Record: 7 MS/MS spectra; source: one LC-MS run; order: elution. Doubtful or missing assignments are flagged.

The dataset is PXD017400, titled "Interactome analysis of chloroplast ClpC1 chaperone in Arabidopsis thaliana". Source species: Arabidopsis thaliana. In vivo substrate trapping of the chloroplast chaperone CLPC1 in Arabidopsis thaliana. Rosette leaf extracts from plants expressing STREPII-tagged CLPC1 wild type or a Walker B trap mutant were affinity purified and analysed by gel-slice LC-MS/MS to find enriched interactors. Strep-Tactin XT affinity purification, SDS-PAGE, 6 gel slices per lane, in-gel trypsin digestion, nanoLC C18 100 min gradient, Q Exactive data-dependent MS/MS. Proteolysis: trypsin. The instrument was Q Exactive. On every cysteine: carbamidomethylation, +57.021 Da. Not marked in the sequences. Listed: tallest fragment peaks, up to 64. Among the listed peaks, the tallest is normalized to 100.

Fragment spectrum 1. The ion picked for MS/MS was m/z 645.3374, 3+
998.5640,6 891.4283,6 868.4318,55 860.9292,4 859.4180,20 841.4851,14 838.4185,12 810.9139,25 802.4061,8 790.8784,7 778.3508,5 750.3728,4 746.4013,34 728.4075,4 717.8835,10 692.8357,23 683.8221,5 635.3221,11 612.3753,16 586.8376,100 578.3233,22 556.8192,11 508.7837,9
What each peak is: 586.8376 y10 2+, 717.8835 y12 2+ +FD, 746.4013 y13 2+ +G, 810.9139 y14 2+ +E, 868.4318 y15 2+ +D, 802.4061 b15 2+, 578.3233 y10-NH3 2+, 859.4180 y15-H2O 2+
ID: VVDEGFDPSYGARPLRR (very likely)
Modified residues: none
Precursor error: +5.0 ppm
Intensity explained: 67%
Bonds covered: 6 of 16

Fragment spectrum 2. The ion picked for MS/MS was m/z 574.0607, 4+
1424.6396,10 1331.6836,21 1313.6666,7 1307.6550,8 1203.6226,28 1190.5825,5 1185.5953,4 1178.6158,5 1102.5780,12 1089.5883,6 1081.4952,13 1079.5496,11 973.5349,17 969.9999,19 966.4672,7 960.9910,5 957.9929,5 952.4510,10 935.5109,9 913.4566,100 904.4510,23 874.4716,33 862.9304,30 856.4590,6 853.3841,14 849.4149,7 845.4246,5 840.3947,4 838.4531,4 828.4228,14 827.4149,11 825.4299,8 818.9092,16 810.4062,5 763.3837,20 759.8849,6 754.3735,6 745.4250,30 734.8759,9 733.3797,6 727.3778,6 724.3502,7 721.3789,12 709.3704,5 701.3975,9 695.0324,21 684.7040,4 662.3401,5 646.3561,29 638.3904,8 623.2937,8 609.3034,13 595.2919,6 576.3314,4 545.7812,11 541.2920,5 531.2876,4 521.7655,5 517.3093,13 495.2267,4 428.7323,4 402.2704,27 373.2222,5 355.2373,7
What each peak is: 517.3093 y4, 646.3561 y5 +E, 745.4250 y6 +V, 874.4716 y7 +E, 973.5349 y8 +V, 1102.5780 y9 +E, 1203.6226 y10 +T, 1331.6836 y11 +Q, 734.8759 y12 2+ +H, 763.3837 y13 2+ +G, 827.4149 y14 2+ +Q, 862.9304 y15 2+ +A, 913.4566 y16 2+ +T, 609.3034 y16 3+, 969.9999 y17 2+ +I, 684.7040 y18 3+ +L, 727.3778 y19 3+ +Q, 355.2373 b3 +IQL, 856.4590 y7-H2O, 428.7323 y7-H2O 2+, 1185.5953 y10-H2O, 1313.6666 y11-H2O, 754.3735 y13-H2O 2+, 818.9092 y14-NH3 2+, 904.4510 y16-H2O 2+, 960.9910 y17-H2O 2+
ID: IQLITAQGHQTEVEVEDVRK (near certain)
Modified residues: none
Precursor error: +2.8 ppm
Intensity explained: 61%
Bonds covered: 16 of 19

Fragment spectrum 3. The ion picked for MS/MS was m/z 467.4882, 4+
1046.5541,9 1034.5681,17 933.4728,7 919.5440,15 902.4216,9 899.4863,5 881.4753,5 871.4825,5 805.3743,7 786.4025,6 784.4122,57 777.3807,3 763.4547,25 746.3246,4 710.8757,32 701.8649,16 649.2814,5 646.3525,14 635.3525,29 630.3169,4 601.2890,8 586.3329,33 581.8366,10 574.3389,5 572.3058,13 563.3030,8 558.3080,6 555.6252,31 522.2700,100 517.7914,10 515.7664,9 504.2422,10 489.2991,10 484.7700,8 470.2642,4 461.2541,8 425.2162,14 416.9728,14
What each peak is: 425.2162 y3 +SYR, 522.2700 y4 +P, 635.3525 y5 +L, 763.4547 y6 +K, 919.5440 y8 +GV, 1034.5681 y9 +D, 517.7914 y9 2+, 581.8366 y10 2+ +K, 646.3525 y11 2+ +E, 710.8757 y12 2+ +E, 784.4122 y13 2+ +F, 555.6252 y14 3+ +P, 416.9728 y14 4+, 701.8649 y12-H2O 2+
ID: SDPFEEKDGVKLPSYR (near certain)
Modified residues: none
Precursor error: +4.1 ppm
Intensity explained: 67%
Bonds covered: 11 of 15

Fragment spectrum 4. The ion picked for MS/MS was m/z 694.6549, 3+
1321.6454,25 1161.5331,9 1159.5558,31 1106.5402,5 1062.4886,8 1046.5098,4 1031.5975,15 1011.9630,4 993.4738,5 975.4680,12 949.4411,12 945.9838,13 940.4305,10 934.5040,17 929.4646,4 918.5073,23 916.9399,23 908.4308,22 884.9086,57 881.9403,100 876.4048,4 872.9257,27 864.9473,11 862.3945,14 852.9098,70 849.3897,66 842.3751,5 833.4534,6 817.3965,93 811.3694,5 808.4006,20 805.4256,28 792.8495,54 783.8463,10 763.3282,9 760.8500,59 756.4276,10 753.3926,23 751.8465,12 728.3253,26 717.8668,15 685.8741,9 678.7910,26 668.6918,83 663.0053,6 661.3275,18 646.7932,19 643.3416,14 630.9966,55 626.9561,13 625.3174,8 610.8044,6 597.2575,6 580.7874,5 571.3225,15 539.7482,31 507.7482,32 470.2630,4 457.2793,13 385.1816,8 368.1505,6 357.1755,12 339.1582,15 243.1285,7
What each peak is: 539.7482 y8 2+, 597.2575 y9 2+ +D, 678.7910 y10 2+ +Y, 728.3253 y11 2+ +V, 792.8495 y12 2+ +E, 849.3897 y13 2+ +L, 884.9086 y14 2+ +A, 385.1816 b4, 507.7482 y8-CH4SO 2+, 646.7932 y10-CH4SO 2+, 760.8500 y12-CH4SO 2+, 783.8463 y12-H2O 2+, 852.9098 y14-CH4SO 2+, 876.4048 y14-NH3 2+, 940.4305 y15-NH3 2+
ID: ANQALEVYDWM(+15.99)NNRGER (very likely)
Modified residues: oxidation on M11
Precursor error: +2.1 ppm
Intensity explained: 35%
Bonds covered: 7 of 16
Further peaks fit a co-eluting peptide: EVQLISFHTVSK, 2+, precursor 694.38. Ions: 357.1755 b3, 470.2630 b4, 571.3225 y5, 805.4256 y7, 918.5073 y8

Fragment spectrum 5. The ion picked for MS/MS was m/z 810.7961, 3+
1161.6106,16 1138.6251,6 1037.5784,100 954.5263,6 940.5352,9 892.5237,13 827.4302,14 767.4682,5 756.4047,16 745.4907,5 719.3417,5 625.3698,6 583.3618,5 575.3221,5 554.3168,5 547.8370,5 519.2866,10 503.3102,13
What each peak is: 756.4047 y7, 827.4302 y8 +A, 940.5352 y9 +L, 1037.5784 y10 +P, 519.2866 y10 2+, 625.3698 b6, 892.5237 b9-H2O
ID: LVNQVALATLAAEVPLAGENALPR (toss-up)

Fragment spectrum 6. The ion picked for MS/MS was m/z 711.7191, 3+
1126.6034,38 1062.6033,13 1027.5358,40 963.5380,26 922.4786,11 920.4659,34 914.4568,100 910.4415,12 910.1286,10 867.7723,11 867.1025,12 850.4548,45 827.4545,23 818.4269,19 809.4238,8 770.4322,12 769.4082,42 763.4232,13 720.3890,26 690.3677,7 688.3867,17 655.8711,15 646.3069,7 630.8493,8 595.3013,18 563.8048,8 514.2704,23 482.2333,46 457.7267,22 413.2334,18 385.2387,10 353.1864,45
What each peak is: 914.4568 y7, 457.7267 y7 2+, 1027.5358 y8 +L, 514.2704 y8 2+, 1126.6034 y9 +V, 563.8048 y9 2+, 655.8711 y11 2+ +AI, 720.3890 y12 2+ +E, 353.1864 b3 +(-17.03)-QIQ, 482.2333 b4 +E, 595.3013 b5 +L, 850.4548 y7-CH4SO, 963.5380 y8-CH4SO, 1062.6033 y9-CH4SO, 688.3867 y12-CH4SO 2+
ID: (-17.03)-QIQELVEAIVLPM(+15.99)THKER (very likely)
Modified residues: cyclisation to pyroglutamate on the N-terminus and oxidation on M13
Precursor error: +2.6 ppm
Intensity explained: 65%
Bonds covered: 8 of 17

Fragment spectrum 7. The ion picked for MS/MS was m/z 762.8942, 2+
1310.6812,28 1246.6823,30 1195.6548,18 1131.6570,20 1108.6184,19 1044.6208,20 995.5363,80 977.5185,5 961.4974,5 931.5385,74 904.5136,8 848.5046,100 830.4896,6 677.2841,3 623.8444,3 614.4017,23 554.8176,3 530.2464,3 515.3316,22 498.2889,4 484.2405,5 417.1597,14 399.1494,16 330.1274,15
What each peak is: 515.3316 y4, 614.4017 y5 +V, 848.5046 y7 +SF, 995.5363 y8 +M(+15.99), 1108.6184 y9 +L, 554.8176 y9 2+, 1195.6548 y10 +S, 1310.6812 y11 +D, 330.1274 b3 +DVD, 417.1597 b4 +S, 530.2464 b5 +L, 677.2841 b6 +M(+15.99), 830.4896 y7-H2O, 931.5385 y8-CH4SO, 977.5185 y8-H2O, 1044.6208 y9-CH4SO, 1131.6570 y10-CH4SO, 1246.6823 y11-CH4SO, 399.1494 b4-H2O
ID: DVDSLM(+15.99)SFVNLLR (near certain)
Modified residues: oxidation on M6
Precursor error: +5.5 ppm
Intensity explained: 95%
Bonds covered: 7 of 12